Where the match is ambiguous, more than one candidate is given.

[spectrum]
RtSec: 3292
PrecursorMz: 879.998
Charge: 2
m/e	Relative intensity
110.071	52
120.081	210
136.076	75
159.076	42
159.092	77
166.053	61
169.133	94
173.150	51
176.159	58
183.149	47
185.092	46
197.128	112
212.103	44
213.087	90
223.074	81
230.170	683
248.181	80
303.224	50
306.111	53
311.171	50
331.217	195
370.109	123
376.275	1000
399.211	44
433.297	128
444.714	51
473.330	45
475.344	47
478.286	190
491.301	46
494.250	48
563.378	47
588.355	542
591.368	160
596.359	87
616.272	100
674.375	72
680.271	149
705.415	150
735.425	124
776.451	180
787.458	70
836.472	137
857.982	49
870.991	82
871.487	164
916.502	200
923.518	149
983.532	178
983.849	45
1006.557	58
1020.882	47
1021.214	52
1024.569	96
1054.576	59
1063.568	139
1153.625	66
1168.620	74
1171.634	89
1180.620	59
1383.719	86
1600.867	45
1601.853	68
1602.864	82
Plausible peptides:
#1 [+229.1629]-TFLNAFTFPDK[+229.1629]	0.99
PTMs: a TMT 6/10/11-plex tag on the N-terminus and a TMT 6/10/11-plex tag on K11 | Molecular formula: C79[13C]8H129N15[15N]2O21 | Monoisotopic mass: 1757.9758 Da | Backbone bonds with an ion: 10 of 10 | Measured neutral mass: 1757.981 Da | Order taken from the database: none
Identified fragments: 376.275 = y1+, 491.301 = y2+, 588.355 = y3+, 735.425 = y4+, 836.472 = y5+, 983.532 = y6+, 1054.576 = y7+, 1168.620 = y8+, 331.217 = b1+, 478.286 = b2+, 591.368 = b3+, 705.415 = b4+, 776.451 = b5+, 923.518 = b6+, 1024.569 = b7+, 1171.634 = b8+, 1383.719 = b10+, 1006.557 = b7-H2O+, 1153.625 = b8-H2O+, 303.224 = a1+, 563.378 = a3+, 870.991 = precursor-H2O++, 871.487 = precursor-NH3++, 185.092 = PD-CO internal, 213.087 = PD internal, 120.081 = immonium F, 230.170 = whole tag

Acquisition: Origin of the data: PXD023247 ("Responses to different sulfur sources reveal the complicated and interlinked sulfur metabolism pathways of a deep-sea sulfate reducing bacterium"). The biological material was derived from Oceanidesulfovibrio marinus. Recorded for this sample: run type: fraction series; strain: CS1; material: cells. Digestion: trypsin. Recorded with HCD fragmentation (instrument: Q Exactive Plus).